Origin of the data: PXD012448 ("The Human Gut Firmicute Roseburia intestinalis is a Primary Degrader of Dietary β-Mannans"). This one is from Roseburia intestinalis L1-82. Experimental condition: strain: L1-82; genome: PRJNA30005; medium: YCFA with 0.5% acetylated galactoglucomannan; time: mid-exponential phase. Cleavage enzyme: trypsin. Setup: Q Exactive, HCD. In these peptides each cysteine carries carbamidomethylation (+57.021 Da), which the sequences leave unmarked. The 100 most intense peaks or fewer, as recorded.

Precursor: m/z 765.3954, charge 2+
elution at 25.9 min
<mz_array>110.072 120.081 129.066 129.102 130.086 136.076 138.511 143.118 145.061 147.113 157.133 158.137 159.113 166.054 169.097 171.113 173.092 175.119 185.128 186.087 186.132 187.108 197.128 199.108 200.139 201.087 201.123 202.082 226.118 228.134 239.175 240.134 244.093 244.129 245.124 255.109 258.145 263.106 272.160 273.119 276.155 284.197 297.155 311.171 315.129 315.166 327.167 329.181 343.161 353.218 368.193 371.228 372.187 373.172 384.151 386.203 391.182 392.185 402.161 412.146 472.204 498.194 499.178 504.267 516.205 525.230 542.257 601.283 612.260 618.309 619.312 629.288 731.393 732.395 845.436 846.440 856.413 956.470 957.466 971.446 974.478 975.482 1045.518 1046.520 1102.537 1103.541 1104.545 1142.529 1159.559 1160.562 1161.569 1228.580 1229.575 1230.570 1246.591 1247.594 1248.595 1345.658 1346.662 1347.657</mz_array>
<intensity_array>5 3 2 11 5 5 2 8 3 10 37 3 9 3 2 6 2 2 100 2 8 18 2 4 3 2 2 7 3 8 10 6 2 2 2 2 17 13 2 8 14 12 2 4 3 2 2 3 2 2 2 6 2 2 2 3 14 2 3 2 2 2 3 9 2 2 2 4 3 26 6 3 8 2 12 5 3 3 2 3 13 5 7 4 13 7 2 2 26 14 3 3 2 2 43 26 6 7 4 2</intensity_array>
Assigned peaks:
y1 147.11
y2 276.16
y3 391.18
y4 504.27
y5 618.31
y6 731.39
y7 845.44
y8 974.48
y9 1045.52
y10 1102.54
y11 1159.56
y12 1246.59
y13 1345.66
b2 185.13
b3 284.20
b4 371.23
y1-H2O 129.10
y1-NH3 130.09
y2-H2O 258.15
y3-H2O 373.17
y5-NH3 601.28
y8-H2O 956.47
y11-NH3 1142.53
y12-H2O 1228.58
b4-H2O 353.22
a2 157.13
int(GA) 129.07
int(AV-CO) 143.12
int(SG) 145.06
int(VS-CO) 159.11
int(VS-H2O) 169.10
int(AV) 171.11
int(AE-CO) 173.09
int(GGA) 186.09
int(VS) 187.11
int(NI-CO) 200.14
int(AE) 201.09
int(SGG) 202.08
int(VSG-H2O) 226.12
int(NI) 228.13
int(EN) 244.09
int(VSG) 244.13
int(SGGA) 273.12
int(AEN) 315.13
int(AVSG) 315.17
int(NLD) 343.16
int(NLDE) 472.20
a2 isotope 158.14
b2 isotope 186.13
y3 isotope 392.19
y5 isotope 619.31
y6 isotope 732.40
y7 isotope 846.44
y8-H2O isotope 957.47
y8 isotope 975.48
y9 isotope 1046.52
y10 isotope 1103.54
y10 2nd isotope 1104.55
y11 isotope 1160.56
y11 2nd isotope 1161.57
y12-H2O isotope 1229.58
y12-H2O 2nd isotope 1230.57
y12 isotope 1247.59
y12 2nd isotope 1248.60
y13 isotope 1346.66
y13 2nd isotope 1347.66
Matches:
1. LAVSGGAENINLDEK [almost certain]
Formula: C64H108N18O25
Calculated monoisotopic mass: 1528.7733 Da
Precursor error: +1.9 ppm
Explained intensity: 85%
Cleavages seen: 13 of 14
Protein: Membrane-associated protease 1 (RIL182_02786, C7GEF0)
Residues: 5-19
Measured neutral mass: 1528.776 Da